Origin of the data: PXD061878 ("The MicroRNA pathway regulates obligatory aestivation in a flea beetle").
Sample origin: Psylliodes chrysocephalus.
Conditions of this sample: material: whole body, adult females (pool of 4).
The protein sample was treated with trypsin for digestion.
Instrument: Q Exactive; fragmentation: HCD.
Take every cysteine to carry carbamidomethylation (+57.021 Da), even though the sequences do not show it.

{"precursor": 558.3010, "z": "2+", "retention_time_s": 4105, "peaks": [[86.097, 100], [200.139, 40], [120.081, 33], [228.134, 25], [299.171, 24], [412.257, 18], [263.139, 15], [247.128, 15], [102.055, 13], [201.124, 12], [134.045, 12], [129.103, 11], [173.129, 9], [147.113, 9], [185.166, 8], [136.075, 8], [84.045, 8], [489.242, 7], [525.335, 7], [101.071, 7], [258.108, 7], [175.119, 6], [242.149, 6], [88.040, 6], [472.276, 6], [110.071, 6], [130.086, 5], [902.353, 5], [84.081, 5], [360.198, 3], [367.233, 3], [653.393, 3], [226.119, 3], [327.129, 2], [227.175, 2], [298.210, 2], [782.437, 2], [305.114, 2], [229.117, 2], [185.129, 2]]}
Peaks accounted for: 134.045 [y(1) +D], 247.128 [y(2) +L], 228.134 [b(2) +NI], 299.171 [b(3) +A], 412.257 [b(4) +L], 525.335 [b(5) +L], 653.393 [b(6) +Q], 782.437 [b(7) +E], 229.117 [y(2)-H2O], 200.139 [a(2)], 173.129 [internal SL-CO], 185.129 [internal IA], 201.124 [internal SL], 227.175 [internal LL], 242.149 [internal LQ], 258.108 [internal QE], 298.210 [internal IAL], 84.045 [immonium E-H2O], 86.097 [immonium L/I], 88.040 [immonium D], 101.071 [immonium Q], 102.055 [immonium E]
Assignment: NIALLQESLD
Posterior probability: 99%
Precursor error: +0.4 ppm | Backbone bonds with an ion: 8 of 9 | Source protein: Paramyosin (PSYICH_LOCUS13448, A0A9P0GES1) | Residues: 789-798 | Organism: Psylliodes chrysocephalus | Observed mass: 1114.587 Da | Termini: one end was not made by the enzyme